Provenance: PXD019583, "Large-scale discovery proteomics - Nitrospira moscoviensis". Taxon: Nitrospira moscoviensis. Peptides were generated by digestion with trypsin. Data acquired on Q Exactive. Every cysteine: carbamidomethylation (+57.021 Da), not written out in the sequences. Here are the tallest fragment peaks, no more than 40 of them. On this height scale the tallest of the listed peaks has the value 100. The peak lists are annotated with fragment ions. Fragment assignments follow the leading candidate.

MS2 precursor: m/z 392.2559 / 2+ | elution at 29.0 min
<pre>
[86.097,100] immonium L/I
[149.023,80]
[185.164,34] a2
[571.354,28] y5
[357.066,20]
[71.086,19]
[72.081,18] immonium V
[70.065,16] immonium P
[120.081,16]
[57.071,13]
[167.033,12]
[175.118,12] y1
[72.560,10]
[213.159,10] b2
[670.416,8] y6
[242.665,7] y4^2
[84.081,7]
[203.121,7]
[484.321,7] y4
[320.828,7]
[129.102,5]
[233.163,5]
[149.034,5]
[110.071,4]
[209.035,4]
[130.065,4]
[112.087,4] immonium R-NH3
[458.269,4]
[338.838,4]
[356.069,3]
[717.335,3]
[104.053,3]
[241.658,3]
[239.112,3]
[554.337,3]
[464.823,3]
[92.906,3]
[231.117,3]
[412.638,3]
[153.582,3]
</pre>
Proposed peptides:
  IVSPVLR: 0.90
PTMs: none | Precursor error: -5.3 ppm | Intensity explained: 48% | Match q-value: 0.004 | Organism: Nitrospira moscoviensis | Order not fixed by the main ion series: P4-L6